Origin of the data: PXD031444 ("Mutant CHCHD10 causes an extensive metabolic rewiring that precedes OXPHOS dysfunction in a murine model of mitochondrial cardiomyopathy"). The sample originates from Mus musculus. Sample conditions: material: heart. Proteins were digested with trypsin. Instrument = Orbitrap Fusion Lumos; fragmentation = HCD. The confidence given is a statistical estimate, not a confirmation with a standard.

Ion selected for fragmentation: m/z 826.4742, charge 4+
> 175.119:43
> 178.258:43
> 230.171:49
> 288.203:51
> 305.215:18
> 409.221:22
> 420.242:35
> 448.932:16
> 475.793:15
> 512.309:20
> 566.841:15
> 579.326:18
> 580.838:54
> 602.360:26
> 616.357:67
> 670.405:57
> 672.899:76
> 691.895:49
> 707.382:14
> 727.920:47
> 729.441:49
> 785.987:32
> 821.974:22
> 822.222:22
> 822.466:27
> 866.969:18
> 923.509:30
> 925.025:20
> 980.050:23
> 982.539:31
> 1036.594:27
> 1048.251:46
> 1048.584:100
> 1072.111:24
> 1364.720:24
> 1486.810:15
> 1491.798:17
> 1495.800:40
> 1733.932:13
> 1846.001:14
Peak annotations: 175.119 y1+, 305.215 whole tag, 409.221 y3+, 420.242 b1+, 448.932 b7+++, 512.309 b4++, 579.326 y5+, 580.838 b5++, 616.357 b6++, 670.405 y9++, 672.899 b7++, 707.382 y6+, 727.920 y10++, 729.441 b8++, 785.987 b9++, 821.974 precursor-H2O++++, 822.222 precursor-NH3++++, 822.466 precursor-NH3++++ M+1, 866.969 y12++, 923.509 y13++, 925.025 b11++, 980.050 y14++, 982.539 b12++, 1036.594 y15++, 1072.111 y16++, 1846.001 y13+
Assignment: [+304.2071]-DNGK[+304.2071]HALIIYDDLSK[+304.2071]QAVAYR
Chance of being right: 99%
Next best: n/a
Elemental formula: C130[13C]21H243N33[15N]6O42; Monoisotopic mass: 3301.8604 Da; Bond coverage: 13 of 20; Protein match: ATP synthase F(1) complex subunit alpha, mitochondrial (Atp5f1a, Q03265); Organism: Mus musculus; Measured neutral mass: 3301.868 Da